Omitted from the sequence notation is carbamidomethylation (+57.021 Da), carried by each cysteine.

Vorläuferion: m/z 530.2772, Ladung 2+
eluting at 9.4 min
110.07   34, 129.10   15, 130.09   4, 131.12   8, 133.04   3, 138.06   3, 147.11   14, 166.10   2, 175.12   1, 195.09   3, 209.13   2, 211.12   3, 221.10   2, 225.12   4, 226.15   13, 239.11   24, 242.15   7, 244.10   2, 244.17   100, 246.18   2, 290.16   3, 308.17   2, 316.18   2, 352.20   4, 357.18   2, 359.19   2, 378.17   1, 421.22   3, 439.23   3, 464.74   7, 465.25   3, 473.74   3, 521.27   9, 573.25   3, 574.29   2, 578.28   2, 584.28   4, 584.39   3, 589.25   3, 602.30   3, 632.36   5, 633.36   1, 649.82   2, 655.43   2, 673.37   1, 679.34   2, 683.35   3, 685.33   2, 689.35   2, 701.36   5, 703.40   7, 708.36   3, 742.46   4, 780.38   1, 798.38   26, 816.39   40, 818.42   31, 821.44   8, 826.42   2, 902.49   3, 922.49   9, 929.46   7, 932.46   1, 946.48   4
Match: HTLSYVDPK
Chance of being right: 0.99
Theoretical neutral mass: 1058.5397 Da
Intensity explained: 69%
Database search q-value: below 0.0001
Source protein: Succinate dehydrogenase [ubiquinone] flavoprotein subunit, mitochondrial (sdha, A0A8D3BMB4)
Location: 627-635
Organism: Scophthalmus maximus
Order not shown by the fragments: Y5-V6
Ions assigned:
110.07 immonium H
129.10 y1-H2O
130.09 y1-NH3
147.11 y1
211.12 a2
221.10 b2-H2O
226.15 y2-H2O
239.11 b2
244.17 y2
352.20 b3
359.19 y3
378.17 int(YVD)
421.22 b4-H2O
439.23 b4
521.27 prec-H2O^2
584.28 b5-H2O
683.35 b6-H2O
701.36 b6
708.36 y6
798.38 b7-H2O
816.39 b7
821.44 y7
922.49 y8
Looks chimeric with: IQDAGTEVVK (2+), giving b2 242.15, y2 246.18, b3 357.18, y6 632.36, y7 703.40, y8 818.42, y9 946.48

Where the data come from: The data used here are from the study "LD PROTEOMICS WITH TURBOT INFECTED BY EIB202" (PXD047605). Species sampled: Scophthalmus maximus. Conditions of this sample: material: liver lipid droplets; time: 48 hours post-injection; treatment: PBS injection (control). The proteins underwent trypsin digestion. Run on Q Exactive HF, fragmented with HCD.